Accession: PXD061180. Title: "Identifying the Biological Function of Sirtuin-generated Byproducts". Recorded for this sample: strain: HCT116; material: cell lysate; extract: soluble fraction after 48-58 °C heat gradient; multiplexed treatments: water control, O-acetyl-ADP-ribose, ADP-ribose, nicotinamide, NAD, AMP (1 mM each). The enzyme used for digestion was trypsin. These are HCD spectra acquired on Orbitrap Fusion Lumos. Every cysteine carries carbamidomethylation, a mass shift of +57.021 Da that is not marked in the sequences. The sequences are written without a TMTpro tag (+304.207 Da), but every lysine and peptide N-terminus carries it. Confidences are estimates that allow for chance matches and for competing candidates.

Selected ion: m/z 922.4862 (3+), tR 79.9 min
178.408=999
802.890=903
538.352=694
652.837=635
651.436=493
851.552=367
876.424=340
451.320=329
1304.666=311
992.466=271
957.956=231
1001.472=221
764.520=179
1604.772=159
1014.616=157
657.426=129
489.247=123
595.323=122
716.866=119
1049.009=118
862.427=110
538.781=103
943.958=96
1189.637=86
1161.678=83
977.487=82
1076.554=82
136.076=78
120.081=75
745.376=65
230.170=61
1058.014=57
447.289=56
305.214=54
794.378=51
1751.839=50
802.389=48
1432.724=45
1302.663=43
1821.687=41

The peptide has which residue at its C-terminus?
The residue is lysine (K).

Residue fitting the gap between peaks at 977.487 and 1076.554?
The spacing of 99.067 matches valine (V), whose residue mass is 99.068.

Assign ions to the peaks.
y1	451.320
y2	538.352
y3	651.436
y4	764.520
y5	851.552
y6	1014.616
y7	1161.678
b5	977.487
b5^2	489.247
b6	1076.554
b6^2	538.781
b7	1189.637
b7^2	595.323
b8	1304.666
b8^2	652.837
b9	1432.724
b9^2	716.866
b10^2	745.376
b11	1604.772
b11^2	802.890
b12	1751.839
b12^2	876.424
b13^2	957.956
b14^2	1001.472
b15^2	1058.014
b11-17^2	794.378
b14-18^2	992.466
b15-18^2	1049.009
immonium F	120.081
immonium Y	136.076
cleaved tag	305.214

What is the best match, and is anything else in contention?
REEEEVLDQGDFYSLLSK (99%)

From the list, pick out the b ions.
b5, b6, b7, b8, b9, b10, b11, b12, b13, b14 and b15.

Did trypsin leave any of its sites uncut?
Yes, 1; the enzyme did not cut after R1.

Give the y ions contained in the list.
y1, y2, y3, y4, y5, y6 and y7.